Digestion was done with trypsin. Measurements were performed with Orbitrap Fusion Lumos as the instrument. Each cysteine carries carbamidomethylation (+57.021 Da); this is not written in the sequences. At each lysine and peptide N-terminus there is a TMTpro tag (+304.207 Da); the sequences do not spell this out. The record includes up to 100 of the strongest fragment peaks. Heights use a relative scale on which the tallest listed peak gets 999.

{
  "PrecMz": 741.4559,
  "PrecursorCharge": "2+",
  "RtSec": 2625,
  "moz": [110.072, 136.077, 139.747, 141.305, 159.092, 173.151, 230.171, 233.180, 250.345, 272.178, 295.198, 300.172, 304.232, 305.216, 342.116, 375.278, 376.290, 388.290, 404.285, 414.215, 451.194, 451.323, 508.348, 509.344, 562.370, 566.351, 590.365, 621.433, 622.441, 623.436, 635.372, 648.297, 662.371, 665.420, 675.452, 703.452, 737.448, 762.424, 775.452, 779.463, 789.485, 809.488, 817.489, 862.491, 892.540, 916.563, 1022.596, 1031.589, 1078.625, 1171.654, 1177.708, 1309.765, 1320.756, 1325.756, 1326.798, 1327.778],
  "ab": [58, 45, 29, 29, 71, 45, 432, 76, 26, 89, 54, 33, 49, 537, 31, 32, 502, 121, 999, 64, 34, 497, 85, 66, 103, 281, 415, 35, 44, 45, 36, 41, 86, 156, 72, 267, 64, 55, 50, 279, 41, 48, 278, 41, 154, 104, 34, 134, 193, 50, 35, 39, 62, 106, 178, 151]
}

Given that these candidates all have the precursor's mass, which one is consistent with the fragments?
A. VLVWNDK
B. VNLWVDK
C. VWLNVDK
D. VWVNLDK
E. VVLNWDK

C, which is VWLNVDK. b and y ions matched in the spectrum: 6 for A, 8 for B, 12 for C, 8 for D and 6 for E.

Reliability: secure, 99%
Fragment ions: y_1+ at 451.323, y_2+ at 566.351, y_3+ at 665.420, y_4+ at 779.463, y_5+ at 892.540, y_6+ at 1078.625, b_1+ at 404.285, b_2+ at 590.365, b_3+ at 703.452, b_4+ at 817.489, b_5+ at 916.563, b_6+ at 1031.589, a_1+ at 376.290, a_2+ at 562.370, a_3+ at 675.452, int(WL-CO) at 272.178, int(WL) at 300.172, int(WLN) at 414.215, imm W at 159.092, intact tag at 305.216